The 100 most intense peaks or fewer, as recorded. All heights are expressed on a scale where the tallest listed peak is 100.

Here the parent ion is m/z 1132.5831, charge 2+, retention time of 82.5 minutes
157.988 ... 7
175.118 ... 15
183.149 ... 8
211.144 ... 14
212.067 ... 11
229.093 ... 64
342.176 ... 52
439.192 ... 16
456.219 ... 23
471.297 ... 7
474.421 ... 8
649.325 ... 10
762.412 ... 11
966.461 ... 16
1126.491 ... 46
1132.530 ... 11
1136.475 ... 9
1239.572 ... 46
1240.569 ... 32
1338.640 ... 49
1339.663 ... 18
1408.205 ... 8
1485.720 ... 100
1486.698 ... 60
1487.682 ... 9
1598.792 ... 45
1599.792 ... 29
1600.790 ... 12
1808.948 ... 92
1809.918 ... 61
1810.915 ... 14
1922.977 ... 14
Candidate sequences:
1. NNLNPIIFVIC[Carbamidomethyl]NNGYTIER	99%
Monoisotopic mass: 2263.1419 Da
Precursor mass error: +4.3 ppm
Explained intensity: 78%
Bond coverage: 10 of 18
From protein: Pyruvate decarboxylase (ASPBRDRAFT_116396, A0A1L9UWP5)
Location: 467-485
Organism: Aspergillus brasiliensis
Identified fragments: y1 at 175.12 | int. PI-CO at 183.15 | int. PI at 211.14 | b2-NH3 at 212.07 | b2 at 229.09 | b3 at 342.18 | b4-NH3 at 439.19 | b4 at 456.22 | int. PIIF at 471.30 | b6-NH3 at 649.33 | b7-NH3 at 762.41 | y8 at 966.46 | y9 at 1126.49 | y10 at 1239.57 | y10 isotope at 1240.57 | y11 at 1338.64 | y12 at 1485.72 | y13 at 1598.79 | y13 isotope at 1599.79 | y13 2nd isotope at 1600.79 | y15 at 1808.95 | y16 at 1922.98

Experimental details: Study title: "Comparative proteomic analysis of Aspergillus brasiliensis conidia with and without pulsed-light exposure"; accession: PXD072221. Sample organism: Aspergillus brasiliensis CBS 101740. Experimental condition: strain: CBS 101740; material: conidia; treatment: untreated control; dose: 0 J/cm2. The protein sample was treated with trypsin for digestion. Data were collected on Q Exactive HF.